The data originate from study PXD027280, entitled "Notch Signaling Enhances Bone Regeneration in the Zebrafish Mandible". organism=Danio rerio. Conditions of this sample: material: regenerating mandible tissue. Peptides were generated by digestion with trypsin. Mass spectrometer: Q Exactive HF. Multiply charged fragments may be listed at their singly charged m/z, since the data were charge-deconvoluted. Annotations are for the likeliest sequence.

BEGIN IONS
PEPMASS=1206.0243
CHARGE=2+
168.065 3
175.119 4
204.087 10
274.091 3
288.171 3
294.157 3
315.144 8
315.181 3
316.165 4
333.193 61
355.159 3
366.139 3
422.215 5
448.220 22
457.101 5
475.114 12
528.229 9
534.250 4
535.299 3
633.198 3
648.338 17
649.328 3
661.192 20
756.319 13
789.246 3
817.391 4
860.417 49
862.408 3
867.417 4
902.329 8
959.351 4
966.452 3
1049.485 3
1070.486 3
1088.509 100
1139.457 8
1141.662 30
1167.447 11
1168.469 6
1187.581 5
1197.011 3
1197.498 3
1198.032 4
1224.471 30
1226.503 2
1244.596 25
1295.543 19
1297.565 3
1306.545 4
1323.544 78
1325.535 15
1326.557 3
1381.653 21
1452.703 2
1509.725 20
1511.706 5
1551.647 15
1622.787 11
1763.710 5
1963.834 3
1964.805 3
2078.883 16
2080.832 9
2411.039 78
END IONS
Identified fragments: {"internal-HGV": 294.157, "internal-WQ": 315.144, "y2-H2O+": 315.181, "y2-NH3+": 316.165, "y2+": 333.193, "y3+": 448.220, "b4-H2O+": 457.101, "b4+": 475.114, "internal-PDTVD": 528.229, "a5+": 633.198, "y5+": 648.338, "b5+": 661.192, "b6+": 789.246, "y7+": 860.417, "y16-NH3++": 867.417, "b7+": 902.329, "b8+": 959.351, "y9-H2O+": 1070.486, "y9+": 1088.509, "a10+": 1139.457, "b10+": 1167.447, "y10+": 1187.581, "precursor-H2O++": 1197.011, "precursor-NH3++": 1197.498, "b11+": 1224.471, "y11+": 1244.596, "a12+": 1295.543, "b12+": 1323.544, "y12+": 1381.653, "y13+": 1452.703, "y14+": 1509.725, "b14+": 1551.647, "y15+": 1622.787, "b16+": 1763.710, "b18+": 1963.834, "b19+": 2078.883, "precursor+": 2411.039}
Plausible peptides:
  C(pyrocam)DSEWQLGAHGVPMPDTVDWK [likely, 70%]
Precursor neutral mass: 2410.034 Da